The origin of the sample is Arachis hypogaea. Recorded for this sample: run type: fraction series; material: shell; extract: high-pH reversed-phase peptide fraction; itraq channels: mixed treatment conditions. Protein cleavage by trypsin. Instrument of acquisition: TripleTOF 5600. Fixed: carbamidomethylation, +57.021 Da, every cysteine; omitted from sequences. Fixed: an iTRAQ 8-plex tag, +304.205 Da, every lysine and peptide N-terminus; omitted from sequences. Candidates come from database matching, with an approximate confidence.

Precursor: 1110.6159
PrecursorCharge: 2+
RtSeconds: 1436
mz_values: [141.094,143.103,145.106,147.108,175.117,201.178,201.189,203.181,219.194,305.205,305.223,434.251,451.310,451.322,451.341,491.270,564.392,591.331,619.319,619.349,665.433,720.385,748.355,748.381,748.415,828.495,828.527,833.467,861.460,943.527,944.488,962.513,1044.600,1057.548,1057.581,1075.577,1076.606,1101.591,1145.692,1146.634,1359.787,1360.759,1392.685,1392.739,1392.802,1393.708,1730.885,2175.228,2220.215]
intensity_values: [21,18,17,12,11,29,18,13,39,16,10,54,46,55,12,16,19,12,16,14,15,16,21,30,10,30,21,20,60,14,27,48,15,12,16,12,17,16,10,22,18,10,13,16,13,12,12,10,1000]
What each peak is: 451.32 -> y1; 564.39 -> y2; 828.53 -> y4; 943.53 -> y5; 1044.60 -> y6; 1359.79 -> y9; 434.25 -> b1; 491.27 -> b2; 748.38 -> b4; 861.46 -> b5; 962.51 -> b6; 1075.58 -> b7; 1392.74 -> b10; 944.49 -> b6-H2O; 1057.58 -> b7-H2O; 591.33 -> a3; 720.39 -> a4; 833.47 -> a5; 1101.59 -> precursor-H2O(2+)
Assignment: EGQEITITTDYTIK
Assignment confidence: 0.99
Modifications: only the fixed ones
Formula: C84[13C]14H162N22[15N]2O33
Monoisotopic mass: 2219.2147 Da
Mass error: +1.2 ppm
Intensity explained: 24%
Bonds covered: 11 of 13
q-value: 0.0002